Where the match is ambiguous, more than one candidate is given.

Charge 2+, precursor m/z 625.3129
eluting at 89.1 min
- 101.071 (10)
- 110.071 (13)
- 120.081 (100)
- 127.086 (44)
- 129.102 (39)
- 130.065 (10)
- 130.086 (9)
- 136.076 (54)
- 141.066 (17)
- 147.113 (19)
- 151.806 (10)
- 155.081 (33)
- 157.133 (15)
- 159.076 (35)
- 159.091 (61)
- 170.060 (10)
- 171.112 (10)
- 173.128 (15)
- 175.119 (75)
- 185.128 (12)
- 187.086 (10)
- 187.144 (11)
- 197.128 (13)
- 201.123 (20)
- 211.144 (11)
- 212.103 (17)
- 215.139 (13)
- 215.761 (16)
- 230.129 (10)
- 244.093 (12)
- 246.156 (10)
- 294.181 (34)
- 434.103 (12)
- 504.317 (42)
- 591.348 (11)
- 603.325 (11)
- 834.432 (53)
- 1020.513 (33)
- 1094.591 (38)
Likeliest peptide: GTAWDQSPIFK 99%
Mods: none; Calculated mass: 1248.6139 Da; Cleavages seen: 7 of 10; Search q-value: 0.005; Observed mass: 1248.611 Da; Order not shown by the fragments: G1-T2, D5-Q6, P8-I9
Peak assignments:
- 101.071 (10) Q immonium
- 110.071 (13) ?
- 120.081 (100) F immonium
- 127.086 (44) ?
- 129.102 (39) y1-18
- 130.065 (10) ?
- 130.086 (9) y1-17
- 136.076 (54) ?
- 141.066 (17) b2-18
- 147.113 (19) y1
- 151.806 (10) ?
- 155.081 (33) ?
- 157.133 (15) ?
- 159.076 (35) b2
- 159.091 (61) W immonium
- 170.060 (10) ?
- 171.112 (10) ?
- 173.128 (15) ?
- 175.119 (75) ?
- 185.128 (12) ?
- 187.086 (10) ?
- 187.144 (11) ?
- 197.128 (13) ?
- 201.123 (20) ?
- 211.144 (11) internal-PI
- 212.103 (17) b3-18
- 215.139 (13) ?
- 215.761 (16) ?
- 230.129 (10) ?
- 244.093 (12) internal-DQ
- 246.156 (10) ?
- 294.181 (34) y2
- 434.103 (12) ?
- 504.317 (42) y4
- 591.348 (11) y5
- 603.325 (11) ?
- 834.432 (53) y7
- 1020.513 (33) y8
- 1094.591 (38) ?

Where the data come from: Enzyme: trypsin. Instrument = Q Exactive HF.